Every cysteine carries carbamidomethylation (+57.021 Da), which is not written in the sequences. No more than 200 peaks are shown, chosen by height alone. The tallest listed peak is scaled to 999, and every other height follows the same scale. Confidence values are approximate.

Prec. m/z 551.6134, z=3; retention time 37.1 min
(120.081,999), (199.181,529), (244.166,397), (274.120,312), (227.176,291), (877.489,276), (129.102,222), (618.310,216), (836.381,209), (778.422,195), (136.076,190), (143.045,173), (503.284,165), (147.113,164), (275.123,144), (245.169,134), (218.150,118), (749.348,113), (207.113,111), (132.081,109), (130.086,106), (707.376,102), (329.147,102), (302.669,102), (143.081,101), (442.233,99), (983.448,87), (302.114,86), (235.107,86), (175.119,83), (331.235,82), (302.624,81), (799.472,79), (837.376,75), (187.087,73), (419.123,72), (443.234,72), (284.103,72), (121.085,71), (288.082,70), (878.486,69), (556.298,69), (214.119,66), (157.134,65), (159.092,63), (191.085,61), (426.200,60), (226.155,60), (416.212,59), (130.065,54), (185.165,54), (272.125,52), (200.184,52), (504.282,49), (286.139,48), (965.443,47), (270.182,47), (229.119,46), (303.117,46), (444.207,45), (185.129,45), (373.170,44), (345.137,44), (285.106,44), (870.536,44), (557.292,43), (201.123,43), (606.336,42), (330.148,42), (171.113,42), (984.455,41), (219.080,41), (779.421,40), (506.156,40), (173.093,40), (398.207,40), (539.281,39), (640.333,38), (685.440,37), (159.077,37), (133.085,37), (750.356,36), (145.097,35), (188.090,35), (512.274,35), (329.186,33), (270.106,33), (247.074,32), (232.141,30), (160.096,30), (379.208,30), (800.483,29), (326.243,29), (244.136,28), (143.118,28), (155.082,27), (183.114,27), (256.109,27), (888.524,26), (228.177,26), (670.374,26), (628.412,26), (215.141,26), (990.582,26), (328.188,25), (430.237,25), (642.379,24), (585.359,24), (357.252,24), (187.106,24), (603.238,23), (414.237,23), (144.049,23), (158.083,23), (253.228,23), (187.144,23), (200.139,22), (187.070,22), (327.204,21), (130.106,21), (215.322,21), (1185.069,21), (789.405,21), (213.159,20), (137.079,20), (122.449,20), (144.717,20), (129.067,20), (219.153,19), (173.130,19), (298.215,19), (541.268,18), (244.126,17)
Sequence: LIATDGVFSMDGDIAK
Posterior probability: 99%
PTMs: none
Molecular formula: C72H117N17O25S
Monoisotopic mass: 1651.8127 Da
Explained intensity: 41%
Bond coverage: 10 of 15
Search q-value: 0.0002
Protein: 2 amino 3 ketobutyrate coenzyme A ligase (EmuJ_000107200, A0A087VY86)
Protein positions: 199-214
Annotation: imm. F = 120.081; imm. F M+1 = 121.085; y1-H2O = 129.102; y1-NH3 = 130.086; y1-H2O M+1 = 130.106; y1 = 147.113; a2 = 199.181; y2-H2O = 200.139; a2 M+1 = 200.184; y2-NH3 = 201.123; y2 = 218.150; y2 M+1 = 219.153; b2 = 227.176; b2 M+1 = 228.177; int DGV = 272.125; int GDI = 286.139; int DGD = 288.082; b3 = 298.215; y3 = 331.235; int TDGV = 373.170; int MDGD = 419.123; y5 = 503.284; y5 M+1 = 504.282; y6 = 618.310; a7 = 642.379; b7 = 670.374; y7 = 749.348; y7 M+1 = 750.356; y8 = 836.381; y9-H2O = 965.443; y9 = 983.448; y9 M+1 = 984.455
Likely interfering peptide: LLVATNLFGR, charge 2, m/z 552.33; its peaks: y1 = 175.119; y2 = 232.141; b3 = 326.243; y3 = 379.208; y5 = 606.336; y7 = 778.422; y8 = 877.489

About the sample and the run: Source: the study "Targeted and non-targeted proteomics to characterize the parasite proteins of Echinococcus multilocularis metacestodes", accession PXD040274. Taxon: Echinococcus multilocularis. Conditions of this sample: material: metacestode vesicle tissue; method: nanoLC C18, Q Exactive, data-dependent label-free. Digestion was done with trypsin. Fragmentation = HCD.